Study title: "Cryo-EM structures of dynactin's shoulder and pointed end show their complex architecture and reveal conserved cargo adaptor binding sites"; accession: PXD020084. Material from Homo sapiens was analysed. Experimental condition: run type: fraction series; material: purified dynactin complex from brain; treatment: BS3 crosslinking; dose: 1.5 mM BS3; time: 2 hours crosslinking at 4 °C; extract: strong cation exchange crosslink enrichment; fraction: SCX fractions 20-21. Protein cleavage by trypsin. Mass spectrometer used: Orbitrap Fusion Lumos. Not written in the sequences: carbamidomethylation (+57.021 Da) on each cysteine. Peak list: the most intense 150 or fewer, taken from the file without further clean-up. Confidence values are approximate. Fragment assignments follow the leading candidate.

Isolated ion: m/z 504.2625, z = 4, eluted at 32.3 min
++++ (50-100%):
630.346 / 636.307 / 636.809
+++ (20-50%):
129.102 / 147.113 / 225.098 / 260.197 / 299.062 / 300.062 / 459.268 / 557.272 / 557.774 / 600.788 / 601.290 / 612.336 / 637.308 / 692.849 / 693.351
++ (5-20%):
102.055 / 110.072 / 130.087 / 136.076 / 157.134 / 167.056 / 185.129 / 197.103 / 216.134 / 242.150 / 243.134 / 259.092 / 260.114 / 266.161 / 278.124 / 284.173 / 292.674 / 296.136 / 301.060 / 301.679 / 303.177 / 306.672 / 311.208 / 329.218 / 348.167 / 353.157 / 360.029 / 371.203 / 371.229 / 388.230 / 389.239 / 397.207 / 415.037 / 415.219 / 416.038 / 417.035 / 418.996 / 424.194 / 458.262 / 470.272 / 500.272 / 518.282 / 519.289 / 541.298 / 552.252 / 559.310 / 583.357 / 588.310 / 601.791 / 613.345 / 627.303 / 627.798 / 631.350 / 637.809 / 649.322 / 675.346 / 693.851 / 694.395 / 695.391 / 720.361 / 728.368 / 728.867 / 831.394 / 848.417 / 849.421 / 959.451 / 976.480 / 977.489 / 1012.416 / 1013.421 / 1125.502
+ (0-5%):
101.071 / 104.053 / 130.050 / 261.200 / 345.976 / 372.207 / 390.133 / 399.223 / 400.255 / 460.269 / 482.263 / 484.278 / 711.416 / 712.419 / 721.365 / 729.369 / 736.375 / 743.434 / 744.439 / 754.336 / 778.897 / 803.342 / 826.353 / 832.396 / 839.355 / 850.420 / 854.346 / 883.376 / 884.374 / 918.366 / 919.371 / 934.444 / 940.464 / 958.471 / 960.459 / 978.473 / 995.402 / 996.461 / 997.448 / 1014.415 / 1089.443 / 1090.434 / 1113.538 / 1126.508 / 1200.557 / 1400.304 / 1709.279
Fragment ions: y1 +K at 147.113 | y2 +L at 260.197 | y3 +E at 389.239 | y4 +E at 518.282 | y5 +M at 649.322 | y6 +A at 720.361 | y7 +Q at 848.417 | y8 +Q at 976.480 | y9 +H at 1113.538 | y9++ at 557.272 | y10++ +S at 600.788 | y11++ +A at 636.307 | y12++ +I at 692.849 | y13++ +A at 728.368 | y14++ +T at 778.897 | b2 +SK at 216.134 | b3 +L at 329.218 | b4 +E at 458.262 | b5 +T at 559.310 | b6 +A at 630.346 | b7 +I at 743.434 | y1-H2O at 129.102 | y1-NH3 at 130.087 | y3-H2O at 371.229 | y4-H2O at 500.272 | y7-NH3 at 831.394 | y8-H2O at 958.471 | y8-NH3 at 959.451 | y11-H2O++ at 627.303 | y11-NH3++ at 627.798 | b3-H2O at 311.208 | b5-H2O at 541.298 | b6-H2O at 612.336 | b6-H2O++ at 306.672 | b8-NH3++ at 399.223 | AI-CO internal at 157.134 | AI internal at 185.129 | SH-CO internal at 197.103 | SH internal at 225.098 | LE internal at 243.134 | EE internal at 259.092 | ASH-H2O internal at 278.124 | ASH internal at 296.136 | SHQ internal at 353.157 | MEE internal at 390.133 | LETA internal at 415.219 | ASHQ internal at 424.194 | Q immonium at 101.071 | E immonium at 102.055 | M immonium at 104.053 | H immonium at 110.072 | y2 isotope at 261.200 | y4 isotope at 519.289 | y9++ isotope at 557.774 | y10++ isotope at 601.290 | y10++ 2nd isotope at 601.791 | b6 isotope at 631.350 | y11++ isotope at 636.809 | y11++ 2nd isotope at 637.308 | y11++ 3rd isotope at 637.809 | y12++ isotope at 693.351 | y12++ 2nd isotope at 693.851 | y6 isotope at 721.365 | y13++ isotope at 728.867 | y13++ 2nd isotope at 729.369 | b7 isotope at 744.439 | y7-NH3 isotope at 832.396 | y7 isotope at 849.421 | y7 2nd isotope at 850.420 | y8-NH3 isotope at 960.459 | y8 isotope at 977.489
Interpretation: SKLETAIASHQQAMEELK
Confidence: 99%
Mods: none; Chemical formula: C85H144N24O30S; Precursor error: +0.4 ppm; Matched intensity: 71%; Bonds covered: 16 of 17; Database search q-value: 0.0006; From protein: CAP-Gly domain-containing linker protein 1 (CLIP1, P30622); Taxon: Homo sapiens; Precursor neutral mass: 2013.021 Da